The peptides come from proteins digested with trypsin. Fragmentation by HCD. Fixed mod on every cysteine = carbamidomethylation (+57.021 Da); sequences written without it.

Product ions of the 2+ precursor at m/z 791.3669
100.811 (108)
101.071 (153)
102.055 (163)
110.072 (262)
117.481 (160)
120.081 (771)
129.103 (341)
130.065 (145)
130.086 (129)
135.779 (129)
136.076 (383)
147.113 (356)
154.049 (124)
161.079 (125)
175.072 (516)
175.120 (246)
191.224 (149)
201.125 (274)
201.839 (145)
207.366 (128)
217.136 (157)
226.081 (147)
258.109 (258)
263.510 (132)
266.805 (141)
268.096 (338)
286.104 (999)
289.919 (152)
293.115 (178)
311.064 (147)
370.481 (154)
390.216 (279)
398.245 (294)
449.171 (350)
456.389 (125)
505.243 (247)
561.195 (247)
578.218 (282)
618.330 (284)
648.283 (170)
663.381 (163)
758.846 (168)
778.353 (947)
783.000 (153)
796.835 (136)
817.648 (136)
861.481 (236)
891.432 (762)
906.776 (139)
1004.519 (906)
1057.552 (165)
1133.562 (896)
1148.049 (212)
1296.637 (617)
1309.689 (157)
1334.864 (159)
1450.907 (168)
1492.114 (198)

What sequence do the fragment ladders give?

Precursor record: m/z 791.3669 | charge 2+ | neutral mass 1580.719 Da.

y ladder, starting at 19.018 for water plus a proton, read from the C-terminus:
y1 175.120: +156.102 = R
y3 390.216: +215.096 = perhaps N + T, or Q + S (order unknown)
y4 505.243: +115.027 = D
y5 618.330: +113.087 = L/I
y6 778.353: +160.023 = C(+57.02)
y7 891.432: +113.079 = L/I
y8 1004.519: +113.087 = L/I
y9 1133.562: +129.043 = E
y10 1296.637: +163.075 = Y
Going from the last y ion to the whole peptide (MH+): 285.09 = a stretch of undetermined residues

b series read N-terminus first; origin at a proton (1.007):
b? 286.104: +285.097 = a stretch of undetermined residues
b? 449.171: +163.067 = Y
b? 578.218: +129.047 = E

Together the steps give [285.097]YELLCLD[215.096]R, with each open stretch written as its mass. Leu and Ile weigh the same, so both are written L.

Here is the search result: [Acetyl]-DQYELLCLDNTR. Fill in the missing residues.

- [Acetyl]-DQ: calculated 285.096, observed 285.097
- NT: calculated 215.091, observed 215.096
Total: 1580.714 Da calculated, 1580.719 Da from the precursor.

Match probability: 0.99
Ions assigned: 101.07: imm. Q, 102.06: imm. E, 136.08: imm. Y, 175.12: y1, 258.11: a2, 268.10: b2-H2O, 286.10: b2, 293.12: internal-YE, 390.22: y3, 449.17: b3, 505.24: y4, 561.20: b4-NH3, 578.22: b4, 618.33: y5, 778.35: y6, 891.43: y7, 1004.52: y8, 1133.56: y9, 1296.64: y10